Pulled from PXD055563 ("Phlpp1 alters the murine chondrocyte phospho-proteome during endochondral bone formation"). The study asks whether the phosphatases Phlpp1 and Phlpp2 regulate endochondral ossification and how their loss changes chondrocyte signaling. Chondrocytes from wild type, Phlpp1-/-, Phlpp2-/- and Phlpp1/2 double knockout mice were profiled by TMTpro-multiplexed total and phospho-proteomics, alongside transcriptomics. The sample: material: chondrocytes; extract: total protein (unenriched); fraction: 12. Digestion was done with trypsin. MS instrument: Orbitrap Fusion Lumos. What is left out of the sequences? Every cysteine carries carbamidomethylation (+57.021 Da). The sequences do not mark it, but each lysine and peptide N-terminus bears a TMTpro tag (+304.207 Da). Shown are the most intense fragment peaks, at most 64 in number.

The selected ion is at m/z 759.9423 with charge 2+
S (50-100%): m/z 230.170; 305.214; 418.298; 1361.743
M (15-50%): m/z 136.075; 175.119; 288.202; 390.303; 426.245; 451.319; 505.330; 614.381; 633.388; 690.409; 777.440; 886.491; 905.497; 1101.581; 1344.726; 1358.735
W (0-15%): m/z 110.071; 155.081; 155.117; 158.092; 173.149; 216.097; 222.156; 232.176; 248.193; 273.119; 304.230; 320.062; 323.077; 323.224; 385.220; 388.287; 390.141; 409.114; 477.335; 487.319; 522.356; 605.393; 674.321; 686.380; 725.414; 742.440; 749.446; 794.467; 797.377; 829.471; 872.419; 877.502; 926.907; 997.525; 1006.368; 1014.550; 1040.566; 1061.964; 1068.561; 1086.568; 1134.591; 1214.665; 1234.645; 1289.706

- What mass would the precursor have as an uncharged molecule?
  Result 1517.870 Da; calc: (m/z − 1.00728) × 2.

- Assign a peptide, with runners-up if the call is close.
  {"LSQGSQYK": 0.99}

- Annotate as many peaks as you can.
  b(1) at 418.298; tag ion at 305.214; y(1) at 451.319; a(1) at 390.303; y(2) at 614.381; y(5) at 886.491; Y immonium at 136.075; b(6) at 905.497; b(2) at 505.330; y(7) at 1101.581; b(5) at 777.440; b(4) at 690.409; b(3) at 633.388; y(4) at 829.471; internal SQ at 216.097; y(3) at 742.440; b(7) at 1068.561; a(3) at 605.393; a(7) at 1040.566; internal SQG at 273.119; a(5) at 749.446; y(3)-17 at 725.414; a(6) at 877.502; y(6) at 1014.550; b(2)-18 at 487.319; a(2) at 477.335; y(6)-17 at 997.525

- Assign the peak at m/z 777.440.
  The ion at m/z 777.440 is b(5), corresponding to the first 5 residues (LSQGS), charge 1+.

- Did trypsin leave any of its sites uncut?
  No site was missed.

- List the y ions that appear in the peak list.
  y1, y2, y3, y4, y5, y6 and y7.